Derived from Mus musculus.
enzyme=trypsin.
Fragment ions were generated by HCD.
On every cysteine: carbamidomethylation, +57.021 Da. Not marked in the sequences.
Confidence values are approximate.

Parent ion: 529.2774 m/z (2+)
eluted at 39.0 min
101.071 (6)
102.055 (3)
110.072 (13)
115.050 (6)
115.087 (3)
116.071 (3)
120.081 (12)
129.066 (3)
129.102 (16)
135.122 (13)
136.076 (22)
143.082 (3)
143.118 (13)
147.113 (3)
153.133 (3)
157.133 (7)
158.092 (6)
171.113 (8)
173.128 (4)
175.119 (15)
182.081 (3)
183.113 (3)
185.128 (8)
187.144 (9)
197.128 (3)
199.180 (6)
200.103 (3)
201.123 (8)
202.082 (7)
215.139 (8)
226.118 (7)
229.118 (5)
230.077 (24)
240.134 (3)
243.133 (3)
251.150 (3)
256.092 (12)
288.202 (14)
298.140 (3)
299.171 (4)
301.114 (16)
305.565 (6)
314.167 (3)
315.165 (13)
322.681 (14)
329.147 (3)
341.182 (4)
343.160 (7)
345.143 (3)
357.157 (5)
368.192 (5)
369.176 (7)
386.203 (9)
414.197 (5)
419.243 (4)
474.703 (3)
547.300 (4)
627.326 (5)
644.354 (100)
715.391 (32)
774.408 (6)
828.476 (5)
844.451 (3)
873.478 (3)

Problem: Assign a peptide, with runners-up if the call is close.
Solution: GGDLAPQMLR - firm, 99%

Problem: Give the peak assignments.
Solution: y5 644.354, y6 715.391, b3 230.077, y1 175.119, y5²⁺ 322.681, y2 288.202, a4 315.165, a5 386.203, internal LA 185.128, internal DL-CO 201.123, internal PQ 226.118, b4 343.160, internal LA-CO 157.133, a3 202.082, y1-NH3 158.092, Imm-Q 101.071, b2 115.050, internal DL 229.118, b5 414.197, internal PQM 357.157, y5-NH3 627.326, y7 828.476, y4 547.300, y3 419.243, y5-NH3²⁺ 314.167

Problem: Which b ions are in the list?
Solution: b2, b3, b4 and b5.

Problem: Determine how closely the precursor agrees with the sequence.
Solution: Against the calculated m/z of 529.2766, the error is +1.5 ppm.